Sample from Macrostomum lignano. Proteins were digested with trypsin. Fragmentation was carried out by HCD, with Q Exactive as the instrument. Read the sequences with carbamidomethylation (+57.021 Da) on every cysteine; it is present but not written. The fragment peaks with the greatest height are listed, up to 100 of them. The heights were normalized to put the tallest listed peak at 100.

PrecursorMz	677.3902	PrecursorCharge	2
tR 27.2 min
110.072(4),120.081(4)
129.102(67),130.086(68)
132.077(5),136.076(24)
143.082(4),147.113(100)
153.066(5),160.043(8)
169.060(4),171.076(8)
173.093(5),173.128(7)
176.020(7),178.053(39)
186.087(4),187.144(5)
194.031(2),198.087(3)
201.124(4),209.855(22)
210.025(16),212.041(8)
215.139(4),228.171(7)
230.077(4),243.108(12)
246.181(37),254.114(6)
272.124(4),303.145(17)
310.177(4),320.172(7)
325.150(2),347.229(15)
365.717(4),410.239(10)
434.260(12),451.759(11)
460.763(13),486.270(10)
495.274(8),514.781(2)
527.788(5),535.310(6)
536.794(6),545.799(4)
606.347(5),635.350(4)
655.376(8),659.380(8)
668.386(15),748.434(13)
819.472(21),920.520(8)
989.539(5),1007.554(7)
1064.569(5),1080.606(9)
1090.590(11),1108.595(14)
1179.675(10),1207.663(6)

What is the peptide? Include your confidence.
1) YRTLTIATSTVK (confidence 99%)

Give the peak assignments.
y1 (147.113), y2 (246.181), y3 (347.229), y4 (434.260), y5 (535.310), y6 (606.347), b2 (320.172), b5 (635.350), b6 (748.434), b7 (819.472), b7++ (410.239), b8 (920.520), b8++ (460.763), b9 (1007.554), b10 (1108.595), b11 (1207.663), y1-H2O (129.102), y1-NH3 (130.086), y2-H2O (228.171), b2-NH3 (303.145), b6-H2O++ (365.717), b8-H2O++ (451.759), b9-H2O (989.539), b9-H2O++ (495.274), b10-H2O (1090.590), b10-H2O++ (545.799), a10 (1080.606), a11 (1179.675), p-H2O++ (668.386), int AT (173.093), int TV-CO (173.128), int TL-CO (187.144), int TV (201.124), int TL (215.139), imm Y (136.076)

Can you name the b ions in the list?
b2, b5, b6, b7, b8, b9, b10 and b11.